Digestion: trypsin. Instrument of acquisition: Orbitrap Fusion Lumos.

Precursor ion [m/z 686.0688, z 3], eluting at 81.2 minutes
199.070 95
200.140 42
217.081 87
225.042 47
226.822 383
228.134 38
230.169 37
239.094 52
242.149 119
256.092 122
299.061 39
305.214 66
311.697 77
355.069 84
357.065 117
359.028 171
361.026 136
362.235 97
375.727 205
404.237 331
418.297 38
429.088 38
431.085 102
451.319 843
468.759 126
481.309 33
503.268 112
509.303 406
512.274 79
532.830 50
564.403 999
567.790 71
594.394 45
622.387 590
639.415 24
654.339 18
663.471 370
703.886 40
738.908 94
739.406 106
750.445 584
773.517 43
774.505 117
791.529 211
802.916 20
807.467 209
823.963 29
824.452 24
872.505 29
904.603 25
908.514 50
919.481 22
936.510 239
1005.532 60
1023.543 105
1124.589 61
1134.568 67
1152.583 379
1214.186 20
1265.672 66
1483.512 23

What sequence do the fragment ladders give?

Since the precursor at m/z 686.0688 has charge 3+, its neutral mass is 2055.185 Da.

Here is the y series, read from the C-terminus and starting from water plus a proton (19.018):
y1 451.319: +432.301 = K(+304.21)
y2 564.403: +113.084 = L/I
y3 663.471: +99.068 = V
y4 791.529: +128.058 = Q
Step from the final y ion to the whole peptide (MH+): 1264.66 = an unread stretch

b series (read from the N-terminus; start 1.007, a proton):
b1 362.235: +361.228 = G with the terminal +304.21
b2 509.303: +147.068 = F
b3 622.387: +113.084 = L/I
b4 750.445: +128.058 = Q
b5 807.467: +57.022 = G
b6 936.510: +129.043 = E
b7 1023.543: +87.033 = S
b8 1152.583: +129.040 = E
b9 1265.672: +113.089 = L/I

[TMTpro]-GFLQGESEIQVLK[TMTpro] is the matched peptide, and its calculated mass is 2055.186 Da. Note that the steps do not separate L from I.

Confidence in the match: 0.99
Peaks accounted for: 451.319 (y1 +K[TMTpro]), 564.403 (y2 +L), 663.471 (y3 +V), 791.529 (y4 +Q), 362.235 (b1 +[TMTpro]-G), 509.303 (b2 +F), 622.387 (b3 +L), 750.445 (b4 +Q), 807.467 (b5 +G), 936.510 (b6 +E), 1023.543 (b7 +S), 1152.583 (b8 +E), 1265.672 (b9 +I), 773.517 (y4-18), 774.505 (y4-17), 919.481 (b6-17), 1005.532 (b7-18), 1134.568 (b8-18), 481.309 (a2), 594.394 (a3), 908.514 (a6), 1124.589 (a8), 199.070 (internal ES-18), 200.140 (internal QV-28), 217.081 (internal ES), 228.134 (internal QV), 242.149 (internal LQ), 305.214 (tag ion)